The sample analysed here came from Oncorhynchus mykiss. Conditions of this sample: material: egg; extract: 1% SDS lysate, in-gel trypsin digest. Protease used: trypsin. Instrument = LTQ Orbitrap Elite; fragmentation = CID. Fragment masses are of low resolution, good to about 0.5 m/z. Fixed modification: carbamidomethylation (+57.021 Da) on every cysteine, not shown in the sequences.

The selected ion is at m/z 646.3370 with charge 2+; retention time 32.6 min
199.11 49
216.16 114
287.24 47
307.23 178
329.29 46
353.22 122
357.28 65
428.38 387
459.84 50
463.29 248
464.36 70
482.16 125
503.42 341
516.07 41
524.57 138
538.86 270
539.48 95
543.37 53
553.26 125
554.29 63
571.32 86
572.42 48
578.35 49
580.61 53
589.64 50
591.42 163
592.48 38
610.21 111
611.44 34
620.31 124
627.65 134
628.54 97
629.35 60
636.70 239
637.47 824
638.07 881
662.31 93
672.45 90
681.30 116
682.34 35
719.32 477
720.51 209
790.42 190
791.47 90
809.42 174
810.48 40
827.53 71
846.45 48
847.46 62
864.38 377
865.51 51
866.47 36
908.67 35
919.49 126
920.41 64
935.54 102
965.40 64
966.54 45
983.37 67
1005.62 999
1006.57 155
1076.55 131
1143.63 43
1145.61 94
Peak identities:
357.28  y3 +PLK
428.38  y4 +A
543.37  y5 +D
672.45  y6 +E
809.42  y7 +H
1005.62  y9 +PV
503.42  y9^2
1076.55  y10 +A
538.86  y10^2
216.16  b2 +NT
287.24  b3 +A
620.31  b6 +PVH
864.38  b8 +ED
935.54  b9 +A
1145.61  b11 +PL
199.11  b2-NH3
846.45  b8-H2O
847.46  b8-NH3
637.47  precursor-H2O^2
810.48  y7 13C
865.51  b8 13C
1006.57  y9 13C
Candidate: NTAPVHEDAPLK - high, 99%
Modifications: none
Measured neutral mass: 1290.659 Da